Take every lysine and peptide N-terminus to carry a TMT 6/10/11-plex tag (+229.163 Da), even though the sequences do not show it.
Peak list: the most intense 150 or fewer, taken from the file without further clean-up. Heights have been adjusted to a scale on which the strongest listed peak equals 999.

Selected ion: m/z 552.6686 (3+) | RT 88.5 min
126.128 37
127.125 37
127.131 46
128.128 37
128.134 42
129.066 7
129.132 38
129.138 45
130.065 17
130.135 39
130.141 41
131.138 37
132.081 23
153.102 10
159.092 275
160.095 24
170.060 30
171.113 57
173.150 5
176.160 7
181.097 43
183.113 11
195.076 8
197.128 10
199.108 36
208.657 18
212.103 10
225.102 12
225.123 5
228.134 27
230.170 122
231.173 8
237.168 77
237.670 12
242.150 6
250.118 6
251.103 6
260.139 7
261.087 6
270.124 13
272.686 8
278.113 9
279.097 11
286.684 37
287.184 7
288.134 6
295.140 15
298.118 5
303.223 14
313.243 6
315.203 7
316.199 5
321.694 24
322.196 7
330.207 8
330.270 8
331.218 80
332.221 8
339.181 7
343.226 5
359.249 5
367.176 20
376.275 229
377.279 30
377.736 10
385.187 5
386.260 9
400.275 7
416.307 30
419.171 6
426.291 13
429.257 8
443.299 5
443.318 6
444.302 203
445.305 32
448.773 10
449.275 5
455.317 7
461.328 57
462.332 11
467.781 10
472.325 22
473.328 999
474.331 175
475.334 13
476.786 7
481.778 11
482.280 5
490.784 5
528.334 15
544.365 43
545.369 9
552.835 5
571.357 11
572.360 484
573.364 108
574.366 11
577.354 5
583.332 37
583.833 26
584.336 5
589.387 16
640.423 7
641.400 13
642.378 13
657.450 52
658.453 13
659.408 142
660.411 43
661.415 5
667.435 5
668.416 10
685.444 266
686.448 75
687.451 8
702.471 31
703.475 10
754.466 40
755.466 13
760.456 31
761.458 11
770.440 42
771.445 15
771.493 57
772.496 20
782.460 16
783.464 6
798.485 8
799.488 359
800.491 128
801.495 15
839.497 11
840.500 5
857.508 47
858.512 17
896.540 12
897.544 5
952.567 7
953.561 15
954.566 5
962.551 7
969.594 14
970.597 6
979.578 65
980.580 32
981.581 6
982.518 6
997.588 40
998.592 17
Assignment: TIQLNPTWPK (high, 99%)
Chemical formula: C72[13C]8H128N16[15N]2O19; Calculated mass: 1654.9812 Da; Mass error: +1.7 ppm; Bonds covered: 9 of 9; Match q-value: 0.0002; Order not shown by the fragments: none
Fragment annotation: 126.128 -> reporter | 127.125 -> reporter | 127.131 -> reporter | 128.128 -> reporter | 128.134 -> reporter | 129.132 -> reporter | 129.138 -> reporter | 130.135 -> reporter | 130.141 -> reporter | 131.138 -> reporter | 159.092 -> imm. W | 160.095 -> imm. W iso1 | 171.113 -> internal-PT-28 | 181.097 -> internal-PT-18 | 199.108 -> internal-PT | 212.103 -> internal-NP | 228.134 -> internal-LN | 230.170 -> whole tag | 231.173 -> whole tag iso1 | 237.168 -> y2^2 | 237.670 -> y2^2 iso1 | 242.150 -> internal-IQ | 260.139 -> internal-TW-28 | 270.124 -> internal-TW-18 | 288.134 -> internal-TW | 303.223 -> a1 | 321.694 -> y3-17^2 | 322.196 -> y3-17^2 iso1 | 330.207 -> y3^2 | 331.218 -> b1 | 332.221 -> b1 iso1 | 359.249 -> y1-17 | 367.176 -> internal-PTW-18 | 376.275 -> y1 | 377.279 -> y1 iso1 | 385.187 -> internal-PTW | 416.307 -> a2 | 426.291 -> b2-18 | 429.257 -> y5^2 | 444.302 -> b2 | 445.305 -> b2 iso1 | 455.317 -> y2-18 | 473.328 -> y2 | 474.331 -> y2 iso1 | 475.334 -> y2 iso2 | 544.365 -> a3 | 545.369 -> a3 iso1 | 572.360 -> b3 | 573.364 -> b3 iso1 | 574.366 -> b3 iso2 | 641.400 -> y3-18 | 642.378 -> y3-17 | 657.450 -> a4 | 658.453 -> a4 iso1 | 659.408 -> y3 | 660.411 -> y3 iso1 | 661.415 -> y3 iso2 | 667.435 -> b4-18 | 668.416 -> b4-17 | 685.444 -> b4 | 686.448 -> b4 iso1 | 687.451 -> b4 iso2 | 760.456 -> y4 | 761.458 -> y4 iso1 | 771.493 -> a5 | 772.496 -> a5 iso1 | 782.460 -> b5-17 | 783.464 -> b5-17 iso1 | 799.488 -> b5 | 800.491 -> b5 iso1 | 801.495 -> b5 iso2 | 839.497 -> y5-18 | 840.500 -> y5-18 iso1 | 857.508 -> y5 | 858.512 -> y5 iso1 | 896.540 -> b6 | 897.544 -> b6 iso1 | 969.594 -> a7 | 970.597 -> a7 iso1 | 979.578 -> b7-18 | 980.580 -> b7-18 iso1 | 981.581 -> b7-18 iso2 | 997.588 -> b7 | 998.592 -> b7 iso1

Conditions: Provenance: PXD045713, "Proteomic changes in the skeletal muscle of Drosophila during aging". Organism: Drosophila melanogaster. Conditions of this sample: run type: fraction series; strain: w1118; material: thorax (skeletal muscle), male; mixed conditions: age 1 week and 8 weeks; fraction: 10. Proteolysis was carried out with trypsin. Measured on Orbitrap Fusion (HCD).